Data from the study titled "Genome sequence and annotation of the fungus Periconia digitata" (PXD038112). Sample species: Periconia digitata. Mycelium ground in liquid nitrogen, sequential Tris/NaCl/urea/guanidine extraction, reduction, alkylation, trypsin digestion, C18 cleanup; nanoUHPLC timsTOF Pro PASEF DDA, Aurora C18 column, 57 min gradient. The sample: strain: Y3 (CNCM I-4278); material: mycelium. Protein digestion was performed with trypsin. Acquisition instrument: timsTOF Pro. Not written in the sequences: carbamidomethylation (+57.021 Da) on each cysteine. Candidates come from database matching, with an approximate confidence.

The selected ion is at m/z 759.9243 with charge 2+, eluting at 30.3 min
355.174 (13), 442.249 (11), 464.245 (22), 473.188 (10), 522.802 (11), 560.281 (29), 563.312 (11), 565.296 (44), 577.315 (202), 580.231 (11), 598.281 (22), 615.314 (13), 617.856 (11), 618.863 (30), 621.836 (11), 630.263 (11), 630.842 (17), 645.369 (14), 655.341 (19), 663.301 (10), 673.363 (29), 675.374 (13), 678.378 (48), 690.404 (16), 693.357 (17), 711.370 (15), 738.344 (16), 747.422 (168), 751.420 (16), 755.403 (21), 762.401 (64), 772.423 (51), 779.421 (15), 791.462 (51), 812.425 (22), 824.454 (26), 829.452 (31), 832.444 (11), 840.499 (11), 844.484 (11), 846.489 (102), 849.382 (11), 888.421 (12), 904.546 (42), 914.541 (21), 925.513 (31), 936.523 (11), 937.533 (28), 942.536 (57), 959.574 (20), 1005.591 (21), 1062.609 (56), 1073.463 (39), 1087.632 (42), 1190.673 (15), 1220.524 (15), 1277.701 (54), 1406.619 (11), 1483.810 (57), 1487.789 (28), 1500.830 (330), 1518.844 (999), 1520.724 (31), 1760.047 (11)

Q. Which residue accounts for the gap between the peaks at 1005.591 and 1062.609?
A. Peak-to-peak difference 57.018; matches glycine (G), residue mass 57.021.

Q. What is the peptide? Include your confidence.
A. QLSQGTLLITGPYK - very strong, 99%

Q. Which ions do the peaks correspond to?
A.
| m/z | ion |
|---|---|
| 464.245 | y4 |
| 522.802 | y10-18^2 |
| 565.296 | y5 |
| 598.281 | b6-17 |
| 630.842 | y12-17^2 |
| 678.378 | y6 |
| 711.370 | b7-17 |
| 751.420 | prec-17^2 |
| 791.462 | y7 |
| 824.454 | b8-17 |
| 904.546 | y8 |
| 937.533 | b9-17 |
| 1005.591 | y9 |
| 1062.609 | y10 |
| 1190.673 | y11 |
| 1277.701 | y12 |
| 1518.844 | prec |

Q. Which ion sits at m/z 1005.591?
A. The identity of the m/z 1005.591 peak is y9: the last 9 residues (TLLITGPYK), charge 1+.